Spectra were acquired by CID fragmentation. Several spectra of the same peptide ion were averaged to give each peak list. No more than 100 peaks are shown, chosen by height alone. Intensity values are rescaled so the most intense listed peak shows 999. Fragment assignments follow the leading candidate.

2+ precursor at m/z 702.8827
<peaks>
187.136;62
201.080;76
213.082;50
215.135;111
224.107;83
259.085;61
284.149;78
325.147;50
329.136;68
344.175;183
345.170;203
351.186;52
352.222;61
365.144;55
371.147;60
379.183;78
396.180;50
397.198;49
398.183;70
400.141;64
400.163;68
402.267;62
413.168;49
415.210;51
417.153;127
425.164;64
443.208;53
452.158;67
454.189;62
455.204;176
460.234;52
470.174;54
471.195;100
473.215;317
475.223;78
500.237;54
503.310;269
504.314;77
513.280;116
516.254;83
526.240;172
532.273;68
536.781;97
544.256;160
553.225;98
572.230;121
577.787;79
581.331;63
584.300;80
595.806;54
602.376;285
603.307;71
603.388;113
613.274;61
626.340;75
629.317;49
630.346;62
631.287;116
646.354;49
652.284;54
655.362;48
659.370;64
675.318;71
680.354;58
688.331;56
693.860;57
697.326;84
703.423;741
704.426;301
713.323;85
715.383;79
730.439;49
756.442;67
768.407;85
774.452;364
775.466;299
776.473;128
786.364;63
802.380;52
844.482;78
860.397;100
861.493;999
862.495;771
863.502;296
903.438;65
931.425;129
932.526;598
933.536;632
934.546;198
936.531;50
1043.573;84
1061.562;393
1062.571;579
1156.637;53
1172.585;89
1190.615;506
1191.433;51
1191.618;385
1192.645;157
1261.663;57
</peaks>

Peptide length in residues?
It has 14 residues.

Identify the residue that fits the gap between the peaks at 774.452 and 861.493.
The separation is 87.041, consistent with serine (S) at residue mass 87.032.

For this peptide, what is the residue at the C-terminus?
The residue is lysine (K).

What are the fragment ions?
  402.267 y4
  503.310 y5 +T
  602.376 y6 +V
  352.222 y7²⁺ +T
  774.452 y8 +A
  861.493 y9 +S
  932.526 y10 +A
  1061.562 y11 +E
  1190.615 y12 +E
  595.806 y12²⁺
  215.135 b2 +TL
  344.175 b3 +E
  473.215 b4 +E
  544.256 b5 +A
  631.287 b6 +S
  756.442 y8-H2O
  844.482 y9-NH3
  1043.573 y11-H2O
  1172.585 y12-H2O
  455.204 b4-H2O
  526.240 b5-H2O
  613.274 b6-H2O
  187.136 a2
  516.254 a5
  693.860 prec-H2O²⁺
  201.080 int EA
  259.085 int EE
  417.153 int EEAS
  443.208 int LEEA
  504.314 y5+i
  603.388 y6+i
  775.466 y8+i
  776.473 y8+2i
  862.495 y9+i
  863.502 y9+2i
  933.536 y10+i
  934.546 y10+2i
  1191.618 y12+i

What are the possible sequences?
TLEEASATVTAALK [99%]